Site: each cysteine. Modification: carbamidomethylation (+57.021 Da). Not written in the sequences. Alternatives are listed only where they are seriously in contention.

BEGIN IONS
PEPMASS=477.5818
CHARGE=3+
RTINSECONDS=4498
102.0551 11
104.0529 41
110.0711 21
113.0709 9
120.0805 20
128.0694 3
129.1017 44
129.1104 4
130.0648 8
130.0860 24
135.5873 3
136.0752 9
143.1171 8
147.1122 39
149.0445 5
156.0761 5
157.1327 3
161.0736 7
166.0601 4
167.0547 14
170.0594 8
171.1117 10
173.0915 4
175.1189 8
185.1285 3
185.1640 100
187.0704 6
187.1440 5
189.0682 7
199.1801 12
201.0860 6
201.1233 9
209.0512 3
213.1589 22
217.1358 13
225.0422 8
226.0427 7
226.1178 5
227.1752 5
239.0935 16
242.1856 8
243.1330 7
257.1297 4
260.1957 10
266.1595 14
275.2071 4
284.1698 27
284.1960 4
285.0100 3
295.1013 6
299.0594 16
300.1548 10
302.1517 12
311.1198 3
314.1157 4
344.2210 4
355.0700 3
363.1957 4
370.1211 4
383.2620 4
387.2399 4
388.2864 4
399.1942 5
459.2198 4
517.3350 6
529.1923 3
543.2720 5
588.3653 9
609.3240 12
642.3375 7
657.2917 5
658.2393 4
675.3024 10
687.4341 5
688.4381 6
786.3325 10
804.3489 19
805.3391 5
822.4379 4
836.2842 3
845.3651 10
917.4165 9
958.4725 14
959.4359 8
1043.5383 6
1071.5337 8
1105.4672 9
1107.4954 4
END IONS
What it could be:
  VLLGMIEEFDHK: 0.99
Mods: none
Formula: C65H103N15O19S
Theoretical neutral mass: 1429.7275 Da
Mass error: -2.8 ppm
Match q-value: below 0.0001
Source protein: 6-carboxy-5,6,7,8-tetrahydropterin synthase (NITMOv2_4338, A0A0K2GIL9)
Taxon: Nitrospira moscoviensis
Precursor neutral mass: 1429.724 Da
Peak labels:
ion	m/z
y1	147.1122
y2	284.1698
y3	399.1942
y5	675.3024
y6	804.3489
y7^2+	459.2198
b2	213.1589
b4	383.2620
y1-18	129.1017
y1-17	130.0860
y2-18	266.1595
y5-18	657.2917
y6-18	786.3325
a2	185.1640
int LLG	284.1960
int LGM	302.1517
E immonium	102.0551
M immonium	104.0529
H immonium	110.0711
F immonium	120.0805

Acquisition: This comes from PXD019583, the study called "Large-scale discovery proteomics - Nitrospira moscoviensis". Source organism: Nitrospira moscoviensis. Sample conditions: run type: fraction series; strain: M-1; genome: NZ_CP011801.1; material: cells; medium: NOB mineral salts medium with nitrite; setting: membrane bioreactor, steady state; extract: soluble protein fraction, high pH reversed-phase fractionated; fraction: high pH fraction 6. Proteins were digested with trypsin. The peptides were measured on Q Exactive.